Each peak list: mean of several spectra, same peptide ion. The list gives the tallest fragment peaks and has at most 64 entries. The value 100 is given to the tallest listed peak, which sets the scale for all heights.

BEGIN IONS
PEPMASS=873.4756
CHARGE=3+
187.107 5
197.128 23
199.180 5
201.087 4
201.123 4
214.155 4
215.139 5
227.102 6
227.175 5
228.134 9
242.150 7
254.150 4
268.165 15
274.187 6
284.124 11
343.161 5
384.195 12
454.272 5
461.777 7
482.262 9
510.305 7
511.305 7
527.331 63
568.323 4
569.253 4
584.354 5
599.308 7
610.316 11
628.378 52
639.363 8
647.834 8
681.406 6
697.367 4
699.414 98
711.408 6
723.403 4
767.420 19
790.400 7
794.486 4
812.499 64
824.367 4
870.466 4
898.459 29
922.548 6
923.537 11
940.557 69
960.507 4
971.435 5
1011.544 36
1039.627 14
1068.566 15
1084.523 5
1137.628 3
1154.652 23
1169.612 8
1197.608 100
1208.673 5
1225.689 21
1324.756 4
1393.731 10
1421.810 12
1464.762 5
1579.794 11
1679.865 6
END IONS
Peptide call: ILFHGAQMLGEPVADVQLATPGVVR
Probability: 0.99
Explained intensity: 93%
Bonds covered: 19 of 24
Source protein: Probable hypoxanthine oxidase XdhD (xdhD, Q46814)
Residues: 749-773
Taxon: Escherichia coli
Stretches of unproven order: F3-H4, P21-V23, V24-R25
Ions assigned: b11 at 1197.608, y7 at 699.414, y9 at 940.557, y8 at 812.499, y5 at 527.331, y6 at 628.378, b9 at 1011.544, b8 at 898.459, internal PV at 197.128, y11 at 1154.652, y12 at 1225.689, b7 at 767.420, b10 at 1068.566, internal PVA at 268.165, y10 at 1039.627, y14 at 1421.810, b15 at 1579.794, internal PVADVQ at 610.316, internal GEP at 284.124, y9-NH3 at 923.537, b13 at 1393.731, internal PVADV at 482.262, internal VQ at 228.134, b6 at 639.363, b12²⁺ at 647.834, a11 at 1169.612, b15²⁺ at 790.400, y9-H2O²⁺ at 461.777, b4 at 511.305, y5-NH3 at 510.305, b11²⁺ at 599.308, internal QL at 242.150, y9-H2O at 922.548, y14²⁺ at 711.408, y7-H2O at 681.406, internal EP at 227.102, y2 at 274.187, b14 at 1464.762, y12-NH3 at 1208.673, internal DVQ at 343.161, b2 at 227.175, a2 at 199.180, b13²⁺ at 697.367, internal QL-CO at 214.155, b5 at 568.323, y8-H2O at 794.486, y13 at 1324.756, a8 at 870.466, b18²⁺ at 960.507, internal PGV at 254.150, y11-NH3 at 1137.628

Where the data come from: The sample originates from Escherichia coli. The technique used to fragment the peptides was HCD.